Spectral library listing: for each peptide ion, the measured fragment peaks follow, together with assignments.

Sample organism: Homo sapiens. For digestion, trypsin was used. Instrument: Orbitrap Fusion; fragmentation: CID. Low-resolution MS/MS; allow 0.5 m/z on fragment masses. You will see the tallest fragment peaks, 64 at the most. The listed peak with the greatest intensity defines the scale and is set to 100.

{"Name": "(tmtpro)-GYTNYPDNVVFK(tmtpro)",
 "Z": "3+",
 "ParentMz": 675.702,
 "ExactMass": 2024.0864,
 "peak_list": [[451.30, 16, "y1"], [452.25, 4, "y1 M+1"], [525.30, 2], [561.94, 8, "y7^2"], [562.89, 1], [572.98, 1], [578.70, 1], [597.71, 2], [598.41, 35, "y2"], [599.38, 10, "y2 M+1"], [600.53, 2], [601.72, 1], [608.25, 1], [610.99, 5], [615.52, 3, "b8^2"], [626.49, 1], [633.76, 1], [639.41, 1], [640.95, 1], [643.23, 6], [644.17, 1], [647.82, 2], [651.10, 2], [655.23, 2], [656.32, 5], [657.29, 2], [658.46, 1], [659.61, 1], [660.76, 3], [664.29, 7], [665.09, 100, "b9^2"], [665.97, 16], [666.95, 2], [669.93, 3], [696.61, 2], [697.53, 32, "y3"], [698.50, 10, "y3 M+1"], [699.50, 2], [705.28, 1], [706.02, 5], [706.84, 3], [714.36, 32, "b10^2"], [715.07, 28], [716.66, 2], [735.66, 1], [740.30, 1], [741.39, 1], [750.35, 1], [771.22, 1], [779.17, 4], [779.85, 1], [787.77, 9, "b11^2"], [788.51, 10], [814.36, 2], [903.49, 9, "b5"], [904.50, 3, "b5 M+1"]]}
Confidence in the match: 99%